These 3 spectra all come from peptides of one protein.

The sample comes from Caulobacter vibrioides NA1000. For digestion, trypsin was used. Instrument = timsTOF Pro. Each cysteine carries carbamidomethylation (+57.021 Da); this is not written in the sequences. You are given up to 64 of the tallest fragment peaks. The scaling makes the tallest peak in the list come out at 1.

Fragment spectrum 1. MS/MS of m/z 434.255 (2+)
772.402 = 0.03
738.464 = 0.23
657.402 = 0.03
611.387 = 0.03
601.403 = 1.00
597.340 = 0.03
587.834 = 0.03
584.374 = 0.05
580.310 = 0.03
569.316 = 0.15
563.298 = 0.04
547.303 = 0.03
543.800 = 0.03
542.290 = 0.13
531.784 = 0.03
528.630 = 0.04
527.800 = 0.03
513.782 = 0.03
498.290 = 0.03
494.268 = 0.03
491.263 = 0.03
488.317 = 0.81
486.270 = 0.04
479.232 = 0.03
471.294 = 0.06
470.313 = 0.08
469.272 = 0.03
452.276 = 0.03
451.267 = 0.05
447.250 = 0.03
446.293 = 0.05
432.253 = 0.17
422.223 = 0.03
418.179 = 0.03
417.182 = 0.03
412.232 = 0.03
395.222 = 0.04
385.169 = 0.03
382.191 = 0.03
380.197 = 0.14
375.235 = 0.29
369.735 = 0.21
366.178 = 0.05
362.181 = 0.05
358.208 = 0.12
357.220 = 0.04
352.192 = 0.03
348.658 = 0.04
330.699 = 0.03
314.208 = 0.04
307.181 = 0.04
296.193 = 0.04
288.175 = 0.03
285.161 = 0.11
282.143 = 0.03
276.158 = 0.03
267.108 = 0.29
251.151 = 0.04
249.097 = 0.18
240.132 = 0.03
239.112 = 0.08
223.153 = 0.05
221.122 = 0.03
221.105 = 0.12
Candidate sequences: {"EHIISLR": 0.99}
Fragment assignments: y5 at 601.403, y4 at 488.317, y3 at 375.235, b2 at 267.108, y6 at 738.464, y6^2 at 369.735, b2-H2O at 249.097, b3 at 380.197, y3-NH3 at 358.208, y4-H2O at 470.313, a2 at 239.112, y4-NH3 at 471.294, y5-NH3 at 584.374, b3-H2O at 362.181, HIIS internal at 451.267, IIS internal at 314.208, HI internal at 251.151, y3-H2O at 357.220, b5 at 580.310

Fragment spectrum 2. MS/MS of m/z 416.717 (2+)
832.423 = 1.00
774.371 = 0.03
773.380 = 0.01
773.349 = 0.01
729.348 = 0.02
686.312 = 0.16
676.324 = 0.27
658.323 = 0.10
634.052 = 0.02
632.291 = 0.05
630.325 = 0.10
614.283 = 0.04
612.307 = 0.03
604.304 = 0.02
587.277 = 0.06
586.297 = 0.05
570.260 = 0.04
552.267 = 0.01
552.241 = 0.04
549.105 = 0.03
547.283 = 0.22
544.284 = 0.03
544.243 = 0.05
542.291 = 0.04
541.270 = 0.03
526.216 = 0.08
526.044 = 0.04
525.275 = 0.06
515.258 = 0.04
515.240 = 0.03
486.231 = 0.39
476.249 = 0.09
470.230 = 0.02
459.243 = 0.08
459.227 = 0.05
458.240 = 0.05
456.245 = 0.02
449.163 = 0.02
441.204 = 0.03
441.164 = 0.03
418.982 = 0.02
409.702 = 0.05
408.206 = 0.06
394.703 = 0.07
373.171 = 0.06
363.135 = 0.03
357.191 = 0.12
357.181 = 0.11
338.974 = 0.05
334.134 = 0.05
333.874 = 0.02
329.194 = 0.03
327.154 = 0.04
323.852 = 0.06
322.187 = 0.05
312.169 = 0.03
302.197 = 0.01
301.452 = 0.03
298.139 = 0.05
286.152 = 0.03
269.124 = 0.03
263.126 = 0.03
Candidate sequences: {"REAETAR": 0.99}
Fragment assignments: precursor at 832.423, b4 at 486.231, y6 at 676.324, y5 at 547.283, b3 at 357.191, a6 at 630.325, b6 at 658.323, y4 at 476.249, AETA internal at 373.171, precursor-NH3^2 at 408.206, b5 at 587.277, y4-H2O at 458.240, y4-NH3 at 459.227, b5-NH3 at 570.260, b2-NH3 at 269.124, b2 at 286.152, a3 at 329.194

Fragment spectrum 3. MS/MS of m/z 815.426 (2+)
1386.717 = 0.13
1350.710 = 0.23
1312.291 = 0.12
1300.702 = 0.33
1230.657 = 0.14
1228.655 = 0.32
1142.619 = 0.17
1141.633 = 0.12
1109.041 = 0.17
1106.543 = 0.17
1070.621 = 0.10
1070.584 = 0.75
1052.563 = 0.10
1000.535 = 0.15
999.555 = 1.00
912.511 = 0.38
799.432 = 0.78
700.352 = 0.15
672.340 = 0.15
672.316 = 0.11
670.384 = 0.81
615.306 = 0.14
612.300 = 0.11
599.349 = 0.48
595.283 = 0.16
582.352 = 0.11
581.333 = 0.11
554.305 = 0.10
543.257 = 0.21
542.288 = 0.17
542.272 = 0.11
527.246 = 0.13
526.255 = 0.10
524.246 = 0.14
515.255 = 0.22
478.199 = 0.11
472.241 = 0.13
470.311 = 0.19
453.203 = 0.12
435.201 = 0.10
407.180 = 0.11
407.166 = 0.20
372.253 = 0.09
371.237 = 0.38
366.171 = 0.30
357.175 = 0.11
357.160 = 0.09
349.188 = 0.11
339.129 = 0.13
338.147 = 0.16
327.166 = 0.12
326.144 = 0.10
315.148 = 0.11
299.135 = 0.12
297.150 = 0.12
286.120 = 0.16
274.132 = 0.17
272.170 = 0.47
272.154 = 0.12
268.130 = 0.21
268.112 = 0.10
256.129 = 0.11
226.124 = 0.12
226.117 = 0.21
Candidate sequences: {"GSVSASAASLEAEVVPR": 0.99}
Fragment assignments: y9 at 999.555, y6 at 670.384, y7 at 799.432, y10 at 1070.584, y5 at 599.349, y2 at 272.170, y8 at 912.511, y3 at 371.237, y12 at 1228.655, b3-H2O at 226.117, y4 at 470.311, y14 at 1386.717, y11 at 1141.633, y5-H2O at 581.333, y10-H2O at 1052.563

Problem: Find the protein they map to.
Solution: Polar localization protein TipN (tipN, A0A0H3C899).

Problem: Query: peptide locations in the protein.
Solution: REAETAR (72-78), GSVSASAASLEAEVVPR (124-140), EHIISLR (258-264).

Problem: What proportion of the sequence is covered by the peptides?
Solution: The protein has 882 residues and they cover 31 of them (4%).